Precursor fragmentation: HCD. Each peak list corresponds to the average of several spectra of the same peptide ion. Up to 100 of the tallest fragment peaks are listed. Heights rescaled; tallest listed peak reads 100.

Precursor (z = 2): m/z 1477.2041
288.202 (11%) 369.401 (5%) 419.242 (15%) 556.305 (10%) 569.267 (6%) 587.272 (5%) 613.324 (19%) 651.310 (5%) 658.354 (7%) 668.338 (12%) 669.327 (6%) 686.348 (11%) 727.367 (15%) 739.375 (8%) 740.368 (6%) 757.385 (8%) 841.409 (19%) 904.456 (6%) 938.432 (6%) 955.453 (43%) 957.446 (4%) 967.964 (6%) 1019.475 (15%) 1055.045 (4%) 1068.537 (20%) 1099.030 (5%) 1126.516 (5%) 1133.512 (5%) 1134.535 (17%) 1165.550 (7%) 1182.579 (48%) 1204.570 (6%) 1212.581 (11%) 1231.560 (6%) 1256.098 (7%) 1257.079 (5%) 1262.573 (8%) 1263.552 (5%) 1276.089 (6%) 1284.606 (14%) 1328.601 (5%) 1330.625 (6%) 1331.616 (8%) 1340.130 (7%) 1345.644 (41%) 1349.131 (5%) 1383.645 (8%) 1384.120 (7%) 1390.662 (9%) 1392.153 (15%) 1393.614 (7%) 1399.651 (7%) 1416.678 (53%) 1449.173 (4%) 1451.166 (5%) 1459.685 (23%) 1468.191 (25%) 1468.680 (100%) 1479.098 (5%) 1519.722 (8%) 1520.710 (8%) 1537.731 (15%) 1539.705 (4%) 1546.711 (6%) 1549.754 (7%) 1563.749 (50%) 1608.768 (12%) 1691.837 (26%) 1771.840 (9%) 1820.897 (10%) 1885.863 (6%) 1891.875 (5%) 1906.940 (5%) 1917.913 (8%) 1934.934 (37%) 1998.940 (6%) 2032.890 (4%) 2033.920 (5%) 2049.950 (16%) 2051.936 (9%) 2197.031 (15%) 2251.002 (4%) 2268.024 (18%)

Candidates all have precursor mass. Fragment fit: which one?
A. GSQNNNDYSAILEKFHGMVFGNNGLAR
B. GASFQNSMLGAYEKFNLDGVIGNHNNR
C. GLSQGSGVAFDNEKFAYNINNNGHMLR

Candidate C.

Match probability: 0.99
Fragment annotation: 1468.680 -> precursor-NH3 2+, 1416.678 -> y_12, 1563.749 -> y_13, 1182.579 -> y_10, 955.453 -> y_8, 1345.644 -> y_11, 1934.934 -> y_16, 1691.837 -> y_14, 1468.191 -> precursor-H2O 2+, 1068.537 -> y_9, 841.409 -> y_7, 613.324 -> y_5, 1134.535 -> y_19 2+, 2049.950 -> y_17, 1537.731 -> b_15, 419.242 -> y_3, 1392.153 -> y_25 2+, 1019.475 -> b_11, 2197.031 -> y_18, 727.367 -> y_6, 1284.606 -> y_23 2+, 668.338 -> b_8-H2O, 1608.768 -> b_16, 1212.581 -> y_21 2+, 288.202 -> y_2, 686.348 -> b_8, 556.305 -> y_4, 1820.897 -> y_15, 1771.840 -> b_17, 1390.662 -> b_14, 739.375 -> b_9-H2O, 1262.573 -> b_13, 1520.710 -> b_15-NH3, 1917.913 -> y_16-NH3, 757.385 -> b_9, 1519.722 -> b_15-H2O, 1383.645 -> y_25-NH3 2+, 1399.651 -> y_12-NH3, 1340.130 -> y_24-NH3 2+, 1165.550 -> y_10-NH3, 1256.098 -> y_22 2+, 658.354 -> a_8, 938.432 -> y_8-NH3, 1998.940 -> b_19, 1885.863 -> b_18, 669.327 -> b_8-NH3, 1276.089 -> y_23-NH3 2+, 904.456 -> b_10, 1546.711 -> y_13-NH3, 569.267 -> b_7-H2O, 740.368 -> b_9-NH3, 967.964 -> y_16 2+, 1099.030 -> y_18 2+, 587.272 -> b_7, 1133.512 -> b_12, 1328.601 -> y_11-NH3